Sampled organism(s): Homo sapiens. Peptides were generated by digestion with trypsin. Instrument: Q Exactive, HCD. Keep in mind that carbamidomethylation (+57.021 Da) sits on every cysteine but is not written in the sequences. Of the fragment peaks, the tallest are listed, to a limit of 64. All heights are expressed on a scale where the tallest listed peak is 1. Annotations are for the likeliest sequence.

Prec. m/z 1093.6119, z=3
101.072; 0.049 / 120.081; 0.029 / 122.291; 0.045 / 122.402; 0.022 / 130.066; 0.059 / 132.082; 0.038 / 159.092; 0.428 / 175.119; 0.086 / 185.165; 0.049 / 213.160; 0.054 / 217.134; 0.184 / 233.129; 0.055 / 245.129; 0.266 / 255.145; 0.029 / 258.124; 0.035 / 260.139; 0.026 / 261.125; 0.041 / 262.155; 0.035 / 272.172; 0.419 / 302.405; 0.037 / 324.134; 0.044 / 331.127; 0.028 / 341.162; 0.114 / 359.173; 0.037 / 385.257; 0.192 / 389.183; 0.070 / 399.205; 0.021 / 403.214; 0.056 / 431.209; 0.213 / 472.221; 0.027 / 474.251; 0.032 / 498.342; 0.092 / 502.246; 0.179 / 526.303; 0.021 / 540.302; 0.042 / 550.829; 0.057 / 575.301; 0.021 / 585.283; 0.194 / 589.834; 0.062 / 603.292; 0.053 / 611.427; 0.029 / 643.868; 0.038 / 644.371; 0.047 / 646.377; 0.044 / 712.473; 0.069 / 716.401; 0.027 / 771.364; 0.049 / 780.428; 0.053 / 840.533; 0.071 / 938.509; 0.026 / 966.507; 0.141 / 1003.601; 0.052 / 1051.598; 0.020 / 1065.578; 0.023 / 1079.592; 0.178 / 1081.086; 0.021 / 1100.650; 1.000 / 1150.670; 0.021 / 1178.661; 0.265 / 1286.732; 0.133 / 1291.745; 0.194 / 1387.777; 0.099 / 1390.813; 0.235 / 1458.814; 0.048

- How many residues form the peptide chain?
  It contains 27 residues.

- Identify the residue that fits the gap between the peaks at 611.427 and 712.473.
  Observed difference: 101.046. Matching residue: threonine (T). Residue mass: 101.048.

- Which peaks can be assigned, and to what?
  y1 +R 175.119
y2 +P 272.172
y3 +L 385.257
y4 +L 498.342
y5 +L 611.427
y6 +T 712.473
y7 +Q 840.533
y8 +Y 1003.601
y9 +P 1100.650
y9(2+) 550.829
y10 +W 1286.732
y10(2+) 643.868
y11 +T 1387.777
y12 +A 1458.814
b2 +LV 213.160
b7 780.428
b8 +W 966.507
b9 +L 1079.592
b9(2+) 540.302
b10 +V 1178.661
b10(2+) 589.834
b11 +L 1291.745
b11(2+) 646.377
b12 +V 1390.813
y2-NH3 255.145
b18-H2O(2+) 1081.086
a2 185.165
a8 938.509
a9 1051.598
a10 1150.670
int(PF-CO) 217.134
int(PY-CO) 233.129
int(PF) 245.129
int(WA) 258.124
int(PY) 261.125
int(WAT-H2O) 341.162
int(WAT) 359.173
int(PYQ) 389.183
int(PFW) 431.209
int(PFWA) 502.246
int(PFWAT) 603.292
int(PYQTLL) 716.401
imm(Q) 101.072
imm(F) 120.081
imm(W) 159.092
y10(2+) isotope 644.371

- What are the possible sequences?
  {"LVLTSEHWLVLVPFWATWPYQTLLLPR": 0.99}